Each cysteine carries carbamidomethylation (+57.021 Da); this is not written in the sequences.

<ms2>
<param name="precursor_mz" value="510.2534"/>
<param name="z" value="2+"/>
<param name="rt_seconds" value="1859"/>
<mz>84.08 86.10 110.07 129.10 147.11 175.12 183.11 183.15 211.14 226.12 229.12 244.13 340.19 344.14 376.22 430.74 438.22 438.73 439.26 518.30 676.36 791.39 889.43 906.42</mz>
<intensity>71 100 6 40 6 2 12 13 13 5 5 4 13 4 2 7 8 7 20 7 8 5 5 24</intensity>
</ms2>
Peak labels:
84.08,immonium K-NH3
86.10,immonium L/I
129.10,y1-H2O+
147.11,y1+
226.12,int(AAT-H2O)
229.12,b2+
244.13,int(AAT)
344.14,b3+
376.22,y3+
518.30,y5+
676.36,y7+
791.39,y8+
906.42,y9+
Best candidate: LN(deam)DSAAATQK
ID confidence: high
PTMs: deamidation on N2; Precursor error: -0.8 ppm; Bonds covered: 6 of 9; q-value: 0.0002; Source protein: Probable malate:quinone oxidoreductase 2 (mqo2, Q88NF9); Measured neutral mass: 1018.492 Da; Residues whose order the peaks leave open: S4-A5, T8-Q9

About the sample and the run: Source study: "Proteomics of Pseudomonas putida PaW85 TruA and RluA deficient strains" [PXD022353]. The sample analysed here came from Pseudomonas putida KT2440. Experimental condition: strain: PaW85 (KT2440 isogenic); material: whole cells; genotype: truA deletion; medium: M9 glucose + casamino acids; time: mid-log phase. Digest: trypsin. These spectra were measured on LTQ Orbitrap XL.